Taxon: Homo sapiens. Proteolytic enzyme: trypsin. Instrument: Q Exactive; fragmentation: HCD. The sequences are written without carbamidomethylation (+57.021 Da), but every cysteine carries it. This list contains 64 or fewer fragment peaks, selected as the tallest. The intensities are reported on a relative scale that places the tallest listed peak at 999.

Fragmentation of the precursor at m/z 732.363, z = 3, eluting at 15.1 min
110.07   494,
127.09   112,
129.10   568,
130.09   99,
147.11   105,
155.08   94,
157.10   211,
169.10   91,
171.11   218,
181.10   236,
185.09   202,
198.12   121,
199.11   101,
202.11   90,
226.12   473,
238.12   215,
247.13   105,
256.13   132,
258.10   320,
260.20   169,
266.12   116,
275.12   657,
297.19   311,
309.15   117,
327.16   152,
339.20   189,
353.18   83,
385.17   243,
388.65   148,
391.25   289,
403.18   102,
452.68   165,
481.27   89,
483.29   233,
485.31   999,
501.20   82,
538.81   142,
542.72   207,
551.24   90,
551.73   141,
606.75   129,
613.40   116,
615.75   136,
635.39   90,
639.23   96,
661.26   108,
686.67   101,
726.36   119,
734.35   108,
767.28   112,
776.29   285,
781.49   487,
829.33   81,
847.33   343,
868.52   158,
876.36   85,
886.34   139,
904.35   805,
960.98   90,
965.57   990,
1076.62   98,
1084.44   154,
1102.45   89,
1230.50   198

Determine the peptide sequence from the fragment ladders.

Precursor m/z 732.363 at 3+ works out to 2194.067 Da neutral mass.

Reading the y ions from the C-terminus, with water plus a proton (19.018) as the start:
y1 147.11: +128.09 = K
y2 260.20: +113.09 = L/I
y4 485.31: +225.11 = a gap that fits P + Q (order open)
y5 613.40: +128.09 = K
y7 781.49: +168.09 = a gap that fits A + P (order open)
y8 868.52: +87.03 = S
y9 965.57: +97.05 = P
How far from the last y ion to MH+? 1229.50 = an unresolved gap

b series, read from the N-terminus, starting from a proton (1.007):
b2 275.12: +274.11 = a mass that would fit H + H
b3 403.18: +128.06 = Q
b5 661.26: +258.08 = a mass that would fit E + E
b6 776.29: +115.03 = D
b7 847.33: +71.04 = A
b8 904.35: +57.02 = G
b10 1102.45: +198.10 = a gap that fits P + T (order open)
b11 1230.50: +128.05 = Q

Together the steps give (274.11 Da)Q(258.08 Da)DAG(198.10 Da)QPS(168.09 Da)K(225.11 Da)LK, with each open stretch written as its mass. Leu and Ile weigh the same, so both are written L.

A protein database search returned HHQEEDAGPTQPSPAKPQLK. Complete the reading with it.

The gap of 274.11 is HH, calculated 274.118.
The gap of 258.08 is EE, calculated 258.085.
The gap of 198.10 is PT, calculated 198.100.
The gap of 168.09 is PA, calculated 168.090.
The gap of 225.11 is PQ, calculated 225.111.
The whole peptide comes to 2194.077 Da, against 2194.067 measured.

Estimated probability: 99%
Marked peaks:
485.31,y4
965.57,y9
904.35,b8
275.12,b2
129.10,y1-H2O
110.07,immonium H
781.49,y7
226.12,int. QP
847.33,b7
297.19,int. PAK
391.25,y7^2
776.29,b6
385.17,b3-H2O
181.10,int. PT-H2O
483.29,y9^2
171.11,int. PT-CO
238.12,int. GPT-H2O
157.10,int. PS-CO
542.72,b10-H2O^2
185.09,int. PS
1230.50,b11
339.20,int. PQL
260.20,y2
452.68,b8^2
868.52,y8
1084.44,b10-H2O
327.16,int. PTQ
388.65,b6^2
538.81,y10-NH3^2
551.73,b10^2
886.34,b8-H2O
615.75,b11^2
256.13,int. GPT
606.75,b11-H2O^2
198.12,int. QP-CO
726.36,precursor-H2O^3
309.15,int. PTQ-H2O
266.12,int. HQ
613.40,y5
127.09,int. GP-CO
661.26,b5
147.11,y1
247.13,a2
403.18,b3
199.11,int. PT
686.67,y19^3
130.09,y1-NH3
155.08,int. GP
169.10,int. PA
960.98,y18^2
635.39,int. PAKPQL
1102.45,b10
481.27,int. PSPAK
876.36,a8
353.18,int. PSPA
501.20,b9^2